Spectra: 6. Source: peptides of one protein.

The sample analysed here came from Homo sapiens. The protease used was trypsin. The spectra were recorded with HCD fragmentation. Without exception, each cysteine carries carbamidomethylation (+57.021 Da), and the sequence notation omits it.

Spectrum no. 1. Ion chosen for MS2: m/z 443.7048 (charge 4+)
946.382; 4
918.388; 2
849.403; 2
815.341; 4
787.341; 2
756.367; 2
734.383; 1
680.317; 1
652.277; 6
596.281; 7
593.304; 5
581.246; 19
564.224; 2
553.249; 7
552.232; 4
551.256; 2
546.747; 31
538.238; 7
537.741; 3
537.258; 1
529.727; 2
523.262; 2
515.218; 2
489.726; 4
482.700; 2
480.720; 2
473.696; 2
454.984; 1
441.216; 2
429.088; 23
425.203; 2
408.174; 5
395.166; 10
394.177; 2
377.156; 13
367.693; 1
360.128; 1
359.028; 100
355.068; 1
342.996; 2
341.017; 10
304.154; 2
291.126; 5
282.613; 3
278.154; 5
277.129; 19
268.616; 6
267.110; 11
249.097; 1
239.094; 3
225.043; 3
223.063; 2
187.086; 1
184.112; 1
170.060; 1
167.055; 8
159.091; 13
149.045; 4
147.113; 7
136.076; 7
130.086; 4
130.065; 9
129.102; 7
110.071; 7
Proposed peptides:
1) HEQWVNEDRHYMK (high, 99%)
Identified fragments:
mz,ion
546.747,y8++
581.246,b4
377.156,b3-H2O
159.091,imm(W)
267.110,b2
395.166,b3
596.281,y9++
136.076,imm(Y)
538.238,y8-NH3++
553.249,a4
110.071,imm(H)
129.102,y1-H2O
147.113,y1
278.154,y2
291.126,b4++
130.086,y1-NH3
489.726,y7++
282.613,b4-NH3++
537.741,y8-H2O++
425.203,y6++
441.216,y3
480.720,y7-H2O++
564.224,b4-NH3
515.218,int. NEDR
849.403,y6
367.693,y5++
249.097,b2-H2O
680.317,b5

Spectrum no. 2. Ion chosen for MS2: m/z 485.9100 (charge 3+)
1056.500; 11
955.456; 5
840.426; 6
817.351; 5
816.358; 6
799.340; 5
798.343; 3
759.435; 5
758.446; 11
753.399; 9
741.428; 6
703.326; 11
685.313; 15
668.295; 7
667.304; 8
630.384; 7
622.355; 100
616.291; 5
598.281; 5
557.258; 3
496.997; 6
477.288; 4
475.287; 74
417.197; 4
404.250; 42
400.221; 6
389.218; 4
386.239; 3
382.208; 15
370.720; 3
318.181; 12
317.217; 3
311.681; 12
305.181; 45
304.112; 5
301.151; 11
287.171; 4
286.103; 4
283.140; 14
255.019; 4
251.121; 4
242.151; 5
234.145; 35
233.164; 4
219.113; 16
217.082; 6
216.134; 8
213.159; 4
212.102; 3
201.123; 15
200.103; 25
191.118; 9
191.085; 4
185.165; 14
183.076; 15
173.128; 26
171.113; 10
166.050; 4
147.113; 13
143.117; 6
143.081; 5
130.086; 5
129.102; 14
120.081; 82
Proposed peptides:
1) AQTVTDSMFAVASK (high, 99%)
Identified fragments:
mz,ion
622.355,y6
120.081,imm(F)
475.287,y5
305.181,y3
404.250,y4
234.145,y2
173.128,int. TV-CO
200.103,b2
219.113,int. FA
382.208,b4-H2O
685.313,b7-H2O
183.076,b2-NH3
201.123,int. TV
129.102,y1-H2O
283.140,b3-H2O
147.113,y1
311.681,y6++
318.181,int. FAV
1056.500,y10
703.326,b7
301.151,b3
171.113,int. AV
753.399,y7
191.118,int. FA-CO
216.134,y2-H2O
816.358,b8-H2O
400.221,b4
143.117,int. AV-CO
840.426,y8
217.082,int. TD
130.086,y1-NH3
304.112,int. TDS
598.281,b6-H2O
955.456,y9
616.291,b6
242.151,int. AVA
287.171,y3-H2O
389.218,int. FAVA
417.197,int. TVTD
286.103,int. TDS-H2O
386.239,y4-H2O

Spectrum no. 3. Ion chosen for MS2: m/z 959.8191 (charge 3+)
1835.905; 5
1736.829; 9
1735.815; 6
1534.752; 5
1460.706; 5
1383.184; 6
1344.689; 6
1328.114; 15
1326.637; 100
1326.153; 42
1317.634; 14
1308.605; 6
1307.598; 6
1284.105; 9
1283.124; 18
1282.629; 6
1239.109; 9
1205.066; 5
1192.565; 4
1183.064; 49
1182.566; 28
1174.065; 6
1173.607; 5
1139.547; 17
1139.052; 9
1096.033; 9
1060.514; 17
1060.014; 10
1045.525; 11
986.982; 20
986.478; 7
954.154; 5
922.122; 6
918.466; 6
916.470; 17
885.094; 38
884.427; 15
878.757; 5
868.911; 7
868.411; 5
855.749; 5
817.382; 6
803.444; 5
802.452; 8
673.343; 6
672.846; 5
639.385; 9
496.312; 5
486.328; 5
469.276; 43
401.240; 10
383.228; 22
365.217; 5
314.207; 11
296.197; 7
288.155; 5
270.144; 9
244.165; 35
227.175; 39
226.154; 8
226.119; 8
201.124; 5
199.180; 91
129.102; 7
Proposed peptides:
1) IISSLSSAFHVFEDGNKENYGLPQPK (high, 99%)
Identified fragments:
mz,ion
199.180,a2
1183.064,y21++ isotope
469.276,y4
1326.153,y24++
227.175,b2
244.165,y2
1182.566,y21++
383.228,b4-H2O
1283.124,y23++ isotope
1139.547,b21-H2O++
1060.514,y18++ isotope
884.427,y24+++
1317.634,b24++
1045.525,y9
314.207,b3
1060.014,y18++
401.240,b4
270.144,int. ISS-H2O
1139.052,y20++
639.385,y6
1239.109,y22++
1736.829,y15 isotope
226.154,y2-H2O
226.119,int. PQ
802.452,y7
986.478,y17++
129.102,y1-H2O
868.911,y15++ isotope
296.197,b3-H2O
1735.815,y15
1282.629,y23++
673.343,y12++ isotope
1344.689,y12
1174.065,y21-NH3++
922.122,y25+++
954.154,precursor-NH3+++
1205.066,b22++
288.155,int. ISS
201.124,int. IS
496.312,b5-H2O
1173.607,y10
672.846,y12++
868.411,y15++

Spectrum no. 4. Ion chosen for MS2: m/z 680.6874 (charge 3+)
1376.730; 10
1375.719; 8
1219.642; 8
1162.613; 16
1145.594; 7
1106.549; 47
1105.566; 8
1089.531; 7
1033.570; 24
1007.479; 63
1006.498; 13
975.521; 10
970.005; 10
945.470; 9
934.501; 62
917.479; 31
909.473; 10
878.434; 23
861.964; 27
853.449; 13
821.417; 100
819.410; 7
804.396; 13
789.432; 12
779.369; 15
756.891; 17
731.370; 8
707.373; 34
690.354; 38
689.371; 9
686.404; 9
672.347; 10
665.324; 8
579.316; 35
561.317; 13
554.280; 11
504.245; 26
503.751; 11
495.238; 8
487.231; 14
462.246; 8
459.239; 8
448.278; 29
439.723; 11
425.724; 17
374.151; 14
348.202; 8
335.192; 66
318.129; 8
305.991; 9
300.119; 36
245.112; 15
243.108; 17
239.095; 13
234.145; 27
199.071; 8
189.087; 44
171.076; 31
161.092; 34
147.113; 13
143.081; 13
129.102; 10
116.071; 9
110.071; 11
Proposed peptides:
1) TSEPLHNVQ(deam)VLNQMITSK (high, 99%)
Identified fragments:
mz,ion
821.417,y7
335.192,y3
1007.479,b9
934.501,y8
1106.549,b10
189.087,b2
690.354,y6-NH3
300.119,b3-H2O
579.316,y5
161.092,a2
707.373,y6
171.076,b2-H2O
917.479,y8-NH3
448.278,y4
234.145,y2
861.964,y15++
504.245,b9++
1033.570,y9
878.434,b8
243.108,int. NQ
756.891,y13++
1162.613,y10
779.369,b7
374.151,int. NQM
487.231,int. LNQM
804.396,y7-NH3
561.317,int. PLHNV
147.113,y1
110.071,imm(H)
439.723,b8++
129.102,y1-H2O
970.005,y17++
1376.730,y12 isotope
689.371,y6-H2O
665.324,b6
462.246,int. PLHN
318.129,b3
495.238,b9-H2O++
731.370,b13++
1219.642,b11
459.239,y8-NH3++
348.202,int. PLH
1375.719,y12
1145.594,y10-NH3

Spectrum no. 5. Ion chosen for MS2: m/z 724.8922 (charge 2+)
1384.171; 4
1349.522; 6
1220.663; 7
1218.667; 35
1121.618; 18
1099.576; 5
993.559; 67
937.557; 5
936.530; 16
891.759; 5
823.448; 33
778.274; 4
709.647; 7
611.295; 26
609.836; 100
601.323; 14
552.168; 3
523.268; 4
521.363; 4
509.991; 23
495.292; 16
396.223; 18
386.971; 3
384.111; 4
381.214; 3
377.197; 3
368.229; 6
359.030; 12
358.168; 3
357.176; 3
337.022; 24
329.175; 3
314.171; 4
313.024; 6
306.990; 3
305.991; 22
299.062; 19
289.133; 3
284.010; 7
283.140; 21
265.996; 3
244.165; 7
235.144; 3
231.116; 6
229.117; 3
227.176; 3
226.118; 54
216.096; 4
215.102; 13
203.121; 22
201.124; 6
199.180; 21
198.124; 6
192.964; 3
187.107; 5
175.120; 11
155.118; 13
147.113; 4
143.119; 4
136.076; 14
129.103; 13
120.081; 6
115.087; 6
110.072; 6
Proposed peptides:
1) VMPQGLVISFAMR (high, 99%)
Identified fragments:
mz,ion
609.836,y11++
993.559,y9
226.118,int. PQ
1218.667,y11
823.448,y7
611.295,y5
203.121,a2
283.140,int. PQG
1121.618,y10
396.223,int. PQGL
936.530,y8
495.292,int. PQGLV
601.323,y11-NH3++
175.120,y1
120.081,imm(F)
201.124,int. IS
231.116,b2
198.124,int. PQ-CO
289.133,y2-NH3
377.197,y3

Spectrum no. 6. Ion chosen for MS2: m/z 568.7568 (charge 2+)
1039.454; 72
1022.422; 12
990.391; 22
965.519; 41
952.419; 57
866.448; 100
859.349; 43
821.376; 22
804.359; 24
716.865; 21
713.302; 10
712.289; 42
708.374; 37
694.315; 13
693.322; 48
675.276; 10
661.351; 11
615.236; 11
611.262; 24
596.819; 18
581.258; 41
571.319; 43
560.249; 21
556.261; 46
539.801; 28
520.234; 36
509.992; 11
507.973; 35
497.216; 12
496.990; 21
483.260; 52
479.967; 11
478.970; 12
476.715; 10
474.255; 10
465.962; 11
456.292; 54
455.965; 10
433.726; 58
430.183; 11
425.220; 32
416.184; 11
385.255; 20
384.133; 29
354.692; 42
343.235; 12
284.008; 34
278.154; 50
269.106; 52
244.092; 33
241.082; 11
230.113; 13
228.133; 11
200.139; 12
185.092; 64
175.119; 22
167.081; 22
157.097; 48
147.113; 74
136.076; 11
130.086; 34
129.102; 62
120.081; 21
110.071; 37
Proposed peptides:
1) PSMQHMFMK (high, 99%)
Identified fragments:
mz,ion
147.113,y1
1039.454,y8
185.092,b2
129.102,y1-H2O
952.419,y7
269.106,int. HM
278.154,y2
157.097,a2
693.322,y5
556.261,y4
859.349,b7
712.289,b6
581.258,b5
110.071,imm(H)
520.234,y8++
130.086,y1-NH3
425.220,y3
804.359,y6-NH3
821.376,y6
167.081,b2-H2O
990.391,b8
560.249,precursor-NH3++
120.081,imm(F)
1022.422,y8-NH3
430.183,b7++
476.715,y7++

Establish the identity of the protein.
Mitotic checkpoint serine/threonine-protein kinase BUB1 (BUB1, O43683).

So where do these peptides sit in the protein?
TSEPLHNVQVLNQMITSK (158-175), HEQWVNEDRHYMK (265-277), AQTVTDSMFAVASK (390-403), IISSLSSAFHVFEDGNKENYGLPQPK (519-544), PSMQHMFMK (843-851), VMPQGLVISFAMR (888-900).

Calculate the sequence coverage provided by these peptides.
93/1085 residues (9%).